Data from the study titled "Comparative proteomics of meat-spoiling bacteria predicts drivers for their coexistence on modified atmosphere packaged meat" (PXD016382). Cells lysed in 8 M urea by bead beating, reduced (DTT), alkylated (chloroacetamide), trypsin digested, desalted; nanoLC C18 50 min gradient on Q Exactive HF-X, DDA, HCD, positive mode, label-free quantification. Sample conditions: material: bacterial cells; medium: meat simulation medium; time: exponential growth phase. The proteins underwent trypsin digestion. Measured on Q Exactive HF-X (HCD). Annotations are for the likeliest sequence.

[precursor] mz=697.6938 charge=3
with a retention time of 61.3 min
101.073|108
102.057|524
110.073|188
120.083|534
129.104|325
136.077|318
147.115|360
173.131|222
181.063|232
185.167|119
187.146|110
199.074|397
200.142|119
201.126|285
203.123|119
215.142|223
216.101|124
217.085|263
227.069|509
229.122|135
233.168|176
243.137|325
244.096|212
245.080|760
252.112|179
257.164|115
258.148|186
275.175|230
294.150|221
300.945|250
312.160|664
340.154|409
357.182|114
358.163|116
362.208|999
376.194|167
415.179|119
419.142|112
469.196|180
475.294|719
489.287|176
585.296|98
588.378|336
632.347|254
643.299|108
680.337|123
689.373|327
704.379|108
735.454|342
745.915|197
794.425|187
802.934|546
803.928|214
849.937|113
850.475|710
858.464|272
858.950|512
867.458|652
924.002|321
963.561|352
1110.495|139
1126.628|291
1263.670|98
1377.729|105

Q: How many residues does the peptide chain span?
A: It contains 17 residues.

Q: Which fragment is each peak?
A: 147.115: y1 +K, 275.175: y2 +Q, 362.208: y3 +S, 475.294: y4 +I, 588.378: y5 +I, 735.454: y6 +F, 850.475: y7 +D, 963.561: y8 +I, 1126.628: y9 +Y, 632.347: y10^2+ +H, 1377.729: y11 +N, 689.373: y11^2+, 745.915: y12^2+ +I, 802.934: y13^2+ +N, 867.458: y14^2+ +E, 924.002: y15^2+ +I, 245.080: b2 +ED, 358.163: b3 +I, 129.104: y1-H2O, 257.164: y2-H2O, 258.148: y2-NH3, 794.425: y13-NH3^2+, 858.950: y14-NH3^2+, 227.069: b2-H2O, 340.154: b3-H2O, 469.196: b4-H2O, 1110.495: b9-H2O, 102.057: a1, 217.085: a2, 173.131: int IS-CO, 201.126: int IS, 215.142: int IE-CO, 216.101: int SQ, 229.122: int DI, 243.137: int IE, 244.096: int EN, 252.112: int NH, 357.182: int IEN, 376.194: int IDF, 415.179: int NHY, 101.073: immonium Q, 110.073: immonium H, 120.083: immonium F, 136.077: immonium Y

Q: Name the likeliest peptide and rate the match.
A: EDIENINHYIDFIISQK
Certainty: 99%
Other possibilities: none found

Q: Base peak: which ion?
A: m/z 362.208 = y3; the last 3 residues (SQK), charge 1+.

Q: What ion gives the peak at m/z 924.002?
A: Identity of m/z 924.002: y15^2+ - the last 15 residues (IENINHYIDFIISQK), charge 2+.

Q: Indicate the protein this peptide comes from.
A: Helix-turn-helix transcriptional regulator (RAK27_16630, A0AAW9JTU7, Carnobacterium maltaromaticum), residues 98 to 114.

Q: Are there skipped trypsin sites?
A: No site was missed.